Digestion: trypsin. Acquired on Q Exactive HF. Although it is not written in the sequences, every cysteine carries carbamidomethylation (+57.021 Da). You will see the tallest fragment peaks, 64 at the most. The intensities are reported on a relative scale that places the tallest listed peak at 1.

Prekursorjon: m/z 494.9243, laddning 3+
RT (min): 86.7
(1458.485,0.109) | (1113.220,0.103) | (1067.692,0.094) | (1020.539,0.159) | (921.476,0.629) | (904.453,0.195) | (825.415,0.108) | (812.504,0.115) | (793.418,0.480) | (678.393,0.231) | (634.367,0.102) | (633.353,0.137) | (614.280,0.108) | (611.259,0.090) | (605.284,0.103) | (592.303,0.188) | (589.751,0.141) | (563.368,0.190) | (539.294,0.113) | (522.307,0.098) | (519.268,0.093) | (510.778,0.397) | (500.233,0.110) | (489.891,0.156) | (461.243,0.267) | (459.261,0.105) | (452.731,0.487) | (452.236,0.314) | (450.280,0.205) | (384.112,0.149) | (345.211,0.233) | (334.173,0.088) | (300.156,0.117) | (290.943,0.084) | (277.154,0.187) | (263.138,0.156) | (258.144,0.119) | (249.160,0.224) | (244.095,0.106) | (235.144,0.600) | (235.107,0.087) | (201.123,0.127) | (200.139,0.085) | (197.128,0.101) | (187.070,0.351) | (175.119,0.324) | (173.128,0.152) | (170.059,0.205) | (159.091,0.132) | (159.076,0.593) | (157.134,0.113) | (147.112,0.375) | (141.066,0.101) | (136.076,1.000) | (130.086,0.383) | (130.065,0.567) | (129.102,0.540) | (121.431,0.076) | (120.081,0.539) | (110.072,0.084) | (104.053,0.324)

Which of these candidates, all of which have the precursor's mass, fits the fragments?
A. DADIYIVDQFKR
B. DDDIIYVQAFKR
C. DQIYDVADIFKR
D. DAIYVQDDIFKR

D

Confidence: 99%
Assigned peaks: 120.081 (immonium F), 136.076 (immonium Y), 159.076 (a2), 175.119 (y1), 187.070 (b2), 235.144 (internal YV-CO), 249.160 (internal IY-CO), 263.138 (internal YV), 277.154 (internal IY), 300.156 (b3), 450.280 (y3), 452.236 (y7-H2O++), 452.731 (y7-NH3++), 461.243 (y7++), 510.778 (y8++), 563.368 (y4), 592.303 (y9++), 678.393 (y5), 793.418 (y6), 904.453 (y7-NH3), 921.476 (y7), 1020.539 (y8)